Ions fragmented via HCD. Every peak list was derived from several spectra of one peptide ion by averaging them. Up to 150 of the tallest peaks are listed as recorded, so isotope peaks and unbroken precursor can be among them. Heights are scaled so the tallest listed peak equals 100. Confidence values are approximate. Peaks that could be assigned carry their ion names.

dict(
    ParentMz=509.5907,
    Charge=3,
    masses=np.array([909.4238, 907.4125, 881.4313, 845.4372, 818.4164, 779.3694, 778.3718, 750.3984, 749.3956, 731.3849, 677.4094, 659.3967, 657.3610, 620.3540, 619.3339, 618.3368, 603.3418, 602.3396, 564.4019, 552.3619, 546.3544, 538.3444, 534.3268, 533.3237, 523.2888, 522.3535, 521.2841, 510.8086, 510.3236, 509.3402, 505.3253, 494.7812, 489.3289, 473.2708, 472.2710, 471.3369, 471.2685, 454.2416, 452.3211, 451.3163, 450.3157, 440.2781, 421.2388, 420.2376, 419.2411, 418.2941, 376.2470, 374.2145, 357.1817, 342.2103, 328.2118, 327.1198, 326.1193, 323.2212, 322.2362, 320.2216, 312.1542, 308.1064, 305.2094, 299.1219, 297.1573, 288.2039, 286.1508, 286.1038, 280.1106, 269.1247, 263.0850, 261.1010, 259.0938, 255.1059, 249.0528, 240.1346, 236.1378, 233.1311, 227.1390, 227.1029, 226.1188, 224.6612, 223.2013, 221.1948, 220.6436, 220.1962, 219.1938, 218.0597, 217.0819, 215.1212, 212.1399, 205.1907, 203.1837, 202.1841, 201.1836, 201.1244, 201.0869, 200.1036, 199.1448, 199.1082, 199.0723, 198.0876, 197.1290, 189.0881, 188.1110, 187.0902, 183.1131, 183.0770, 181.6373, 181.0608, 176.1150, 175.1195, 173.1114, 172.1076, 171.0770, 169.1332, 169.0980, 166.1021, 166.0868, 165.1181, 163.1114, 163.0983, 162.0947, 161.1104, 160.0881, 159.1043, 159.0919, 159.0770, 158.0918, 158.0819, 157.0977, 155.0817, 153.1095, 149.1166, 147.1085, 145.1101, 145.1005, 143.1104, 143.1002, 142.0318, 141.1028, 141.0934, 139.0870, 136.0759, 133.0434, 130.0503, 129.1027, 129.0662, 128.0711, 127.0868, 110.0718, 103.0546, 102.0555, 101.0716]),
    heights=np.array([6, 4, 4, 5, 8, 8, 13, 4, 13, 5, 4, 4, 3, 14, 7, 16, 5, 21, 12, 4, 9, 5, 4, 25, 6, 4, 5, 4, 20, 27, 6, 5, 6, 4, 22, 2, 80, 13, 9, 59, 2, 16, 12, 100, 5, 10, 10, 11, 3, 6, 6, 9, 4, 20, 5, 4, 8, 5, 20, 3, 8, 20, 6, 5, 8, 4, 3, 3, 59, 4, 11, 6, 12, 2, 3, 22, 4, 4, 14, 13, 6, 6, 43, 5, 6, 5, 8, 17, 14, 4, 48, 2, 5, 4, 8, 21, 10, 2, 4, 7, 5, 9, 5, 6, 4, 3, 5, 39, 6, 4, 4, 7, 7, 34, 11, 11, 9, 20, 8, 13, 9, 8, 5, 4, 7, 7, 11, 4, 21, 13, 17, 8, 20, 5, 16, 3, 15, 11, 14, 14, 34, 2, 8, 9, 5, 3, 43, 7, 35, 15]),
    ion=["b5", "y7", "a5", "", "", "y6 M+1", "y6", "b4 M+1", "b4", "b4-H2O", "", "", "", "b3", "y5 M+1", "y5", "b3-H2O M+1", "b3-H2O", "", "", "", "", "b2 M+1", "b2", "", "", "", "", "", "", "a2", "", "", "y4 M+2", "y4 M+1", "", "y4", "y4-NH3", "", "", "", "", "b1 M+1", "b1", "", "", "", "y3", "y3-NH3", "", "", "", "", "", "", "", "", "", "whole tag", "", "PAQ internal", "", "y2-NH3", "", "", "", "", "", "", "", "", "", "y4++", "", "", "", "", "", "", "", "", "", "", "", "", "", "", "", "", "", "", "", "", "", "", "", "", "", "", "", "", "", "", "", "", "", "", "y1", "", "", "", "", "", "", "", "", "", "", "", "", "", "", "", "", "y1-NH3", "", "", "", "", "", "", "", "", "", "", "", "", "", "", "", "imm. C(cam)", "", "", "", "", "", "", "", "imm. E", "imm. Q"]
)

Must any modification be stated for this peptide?
The answer is yes: an iTRAQ 8-plex tag on the N-terminus and carbamidomethylation on C5.

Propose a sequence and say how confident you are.
[+304.2054]-DISEC[+57.0215]FPAQR (99%)

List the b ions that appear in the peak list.
b1, b2, b3, b4 and b5.